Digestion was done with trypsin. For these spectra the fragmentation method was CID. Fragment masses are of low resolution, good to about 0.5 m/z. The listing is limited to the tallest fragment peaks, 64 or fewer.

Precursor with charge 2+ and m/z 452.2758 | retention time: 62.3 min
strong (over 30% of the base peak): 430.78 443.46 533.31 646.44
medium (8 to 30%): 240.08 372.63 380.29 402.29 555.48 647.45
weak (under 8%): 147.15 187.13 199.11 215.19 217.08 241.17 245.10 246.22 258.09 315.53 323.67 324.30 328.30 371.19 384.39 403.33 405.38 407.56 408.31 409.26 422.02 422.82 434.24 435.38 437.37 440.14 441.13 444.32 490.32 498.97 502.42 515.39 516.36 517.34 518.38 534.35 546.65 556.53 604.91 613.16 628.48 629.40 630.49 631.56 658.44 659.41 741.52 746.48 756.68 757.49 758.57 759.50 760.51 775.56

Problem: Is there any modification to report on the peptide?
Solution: Yes: carbamylation on the N-terminus.

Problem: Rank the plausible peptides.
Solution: [Carbamyl]-TILMRVK
Estimated confidence: probable

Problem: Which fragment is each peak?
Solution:
- b2-H2O, 240.08
- b2, 258.09
- b3, 371.19
- y6++, 380.29
- y3, 402.29
- y3 iso1, 403.33
- p-H2O++, 443.46
- y4, 533.31
- y4 iso1, 534.35
- y5, 646.44
- y5 iso1, 647.45
- b5, 658.44
- b6, 757.49
- b6 iso1, 758.57
- y6, 759.50
- y6 iso1, 760.51

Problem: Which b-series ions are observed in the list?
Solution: b2, b3, b5 and b6.

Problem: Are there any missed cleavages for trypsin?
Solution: 1, located after R5.

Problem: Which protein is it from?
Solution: Aspartyl/glutamyl-tRNA(Asn/Gln) amidotransferase subunit B (gatB, O30509), residues 256 to 262.